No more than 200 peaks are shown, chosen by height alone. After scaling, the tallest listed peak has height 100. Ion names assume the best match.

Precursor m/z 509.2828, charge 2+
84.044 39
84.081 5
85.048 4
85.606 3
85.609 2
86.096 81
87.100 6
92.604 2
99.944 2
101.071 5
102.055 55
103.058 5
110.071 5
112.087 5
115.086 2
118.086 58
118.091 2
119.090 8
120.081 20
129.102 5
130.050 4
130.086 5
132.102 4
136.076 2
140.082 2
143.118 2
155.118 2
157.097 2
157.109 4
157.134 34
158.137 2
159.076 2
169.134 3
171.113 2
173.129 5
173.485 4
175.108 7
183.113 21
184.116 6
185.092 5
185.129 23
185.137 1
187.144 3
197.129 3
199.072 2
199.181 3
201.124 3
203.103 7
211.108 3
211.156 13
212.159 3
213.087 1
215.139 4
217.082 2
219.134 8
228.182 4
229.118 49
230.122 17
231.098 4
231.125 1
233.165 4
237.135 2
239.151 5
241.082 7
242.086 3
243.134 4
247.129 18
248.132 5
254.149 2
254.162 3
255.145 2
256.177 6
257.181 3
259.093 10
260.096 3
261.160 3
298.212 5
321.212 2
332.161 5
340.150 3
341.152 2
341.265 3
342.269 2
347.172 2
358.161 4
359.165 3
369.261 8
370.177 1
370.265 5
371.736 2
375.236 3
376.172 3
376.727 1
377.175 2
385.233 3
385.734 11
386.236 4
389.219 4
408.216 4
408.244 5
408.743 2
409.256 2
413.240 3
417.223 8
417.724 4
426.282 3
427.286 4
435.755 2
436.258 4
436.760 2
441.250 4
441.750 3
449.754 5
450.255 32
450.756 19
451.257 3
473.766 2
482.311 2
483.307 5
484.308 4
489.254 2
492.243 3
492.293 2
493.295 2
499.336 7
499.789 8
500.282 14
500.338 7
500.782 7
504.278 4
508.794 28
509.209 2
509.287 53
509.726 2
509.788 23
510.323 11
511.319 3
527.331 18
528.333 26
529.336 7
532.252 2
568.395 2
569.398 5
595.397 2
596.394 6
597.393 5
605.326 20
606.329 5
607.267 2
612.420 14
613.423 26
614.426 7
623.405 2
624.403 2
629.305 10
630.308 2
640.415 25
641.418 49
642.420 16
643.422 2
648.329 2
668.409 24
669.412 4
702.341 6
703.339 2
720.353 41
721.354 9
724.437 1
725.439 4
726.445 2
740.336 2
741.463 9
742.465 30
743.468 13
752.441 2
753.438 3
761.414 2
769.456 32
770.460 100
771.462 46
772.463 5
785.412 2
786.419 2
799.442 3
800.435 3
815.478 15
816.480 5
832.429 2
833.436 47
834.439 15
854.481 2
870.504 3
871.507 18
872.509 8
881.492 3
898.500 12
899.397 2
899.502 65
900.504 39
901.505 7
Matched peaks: 84.044 [imm(E-H2O)]; 85.048 [imm(E-H2O) 13C]; 86.096 [imm(L/I)]; 87.100 [imm(L/I) 13C]; 102.055 [imm(E)]; 103.058 [imm(E) 13C]; 112.087 [imm(R-NH3)]; 132.102 [y1]; 157.134 [a2]; 158.137 [a2 13C]; 185.129 [b2]; 201.124 [y2-H2O]; 219.134 [y2]; 298.212 [b3]; 375.236 [y3]; 408.216 [y7-H2O++]; 413.240 [b4]; 417.223 [y7++]; 417.724 [y7++ 13C]; 473.766 [y8++]; 500.282 [parent-H2O++]; 500.782 [parent-H2O++ 13C]; 504.278 [y4]; 605.326 [y5]; 606.329 [y5 13C]; 702.341 [y6-H2O]; 703.339 [y6-H2O 13C]; 720.353 [y6]; 721.354 [y6 13C]; 833.436 [y7]; 834.439 [y7 13C]
What it could be: {"ALLDTERSL": "99%"}
Molecular formula: C43H76N12O16 | Calculated monoisotopic mass: 1016.5502 Da | Matched intensity: 25% | Bonds covered: 8 of 8 | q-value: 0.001 | Source protein: Autophagy-related protein 2 homolog A (ATG2A, Q2TAZ0) | Location: 1286-1294 | Protein's organism: Homo sapiens | Precursor neutral mass: 1016.551 Da
Likely co-fragmented peptide: RVIGTLEEV, 2+, precursor 508.29. Ions: 118.086 [y1]; 247.129 [y2]; 256.177 [b2]; 369.261 [b3]; 376.172 [y3]; 426.282 [b4]; 489.254 [y4]; 527.331 [b5]; 640.415 [b6]; 769.456 [b7]; 898.500 [b8]

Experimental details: The material is from Homo sapiens. The sample: run type: fraction series; strain: SK-N-MC expressing HLA-A*02:01; material: cells; health: Ewing sarcoma; treatment: interferon gamma; dose: 100 IU/mL; time: 24 h; extract: HLA class I peptides (bb7.2 immunoprecipitation); fraction: 8. The analysis was done without digesting the sample with a protease. The mass spectrometer used was Orbitrap Fusion, with HCD as the fragmentation method.